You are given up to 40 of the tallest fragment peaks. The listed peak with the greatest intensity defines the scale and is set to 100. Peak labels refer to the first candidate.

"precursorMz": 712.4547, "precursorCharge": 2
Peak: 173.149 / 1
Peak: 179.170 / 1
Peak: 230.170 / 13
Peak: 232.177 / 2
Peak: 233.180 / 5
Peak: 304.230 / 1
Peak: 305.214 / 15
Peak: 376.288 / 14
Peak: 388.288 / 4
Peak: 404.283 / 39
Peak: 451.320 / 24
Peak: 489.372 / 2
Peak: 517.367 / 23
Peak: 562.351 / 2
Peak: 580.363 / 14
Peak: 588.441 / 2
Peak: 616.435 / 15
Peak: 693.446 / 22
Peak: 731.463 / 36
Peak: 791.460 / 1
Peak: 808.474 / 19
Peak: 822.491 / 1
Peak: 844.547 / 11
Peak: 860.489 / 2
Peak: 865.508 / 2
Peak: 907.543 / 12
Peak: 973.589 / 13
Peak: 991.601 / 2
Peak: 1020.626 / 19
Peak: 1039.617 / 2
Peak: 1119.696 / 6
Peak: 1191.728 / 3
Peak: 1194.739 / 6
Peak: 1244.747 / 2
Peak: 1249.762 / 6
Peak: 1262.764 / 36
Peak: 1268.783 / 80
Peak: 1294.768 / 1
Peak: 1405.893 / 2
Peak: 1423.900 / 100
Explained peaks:
  451.320 y1
  580.363 y2
  693.446 y3
  808.474 y4
  907.543 y5
  1020.626 y6
  404.283 b1
  517.367 b2
  616.435 b3
  731.463 b4
  844.547 b5
  973.589 b6
  562.351 y2-H2O
  376.288 a1
  489.372 a2
  588.441 a3
  1423.900 parent
  305.214 whole tag
Call: (tmtpro)-VLVDIEK(tmtpro), probability 99%
Elemental formula: C53[13C]14H116N10[15N]4O18
Cleavages seen: 6 of 6
From protein: Alpha-1,4 glucan phosphorylase (PYGM, A0A9F5J0H7)
Protein positions: 278-284
Precursor neutral mass: 1422.895 Da

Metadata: Origin (species): Python bivittatus. Sample conditions: material: heart ventricle tissue; mixed: pooled feeding timepoints (TMT multiplex). The peptides come from proteins digested with trypsin. The instrument in this experiment was Q Exactive HF-X. Fragment peaks have been charge-reduced to 1+ wherever their charge could be determined.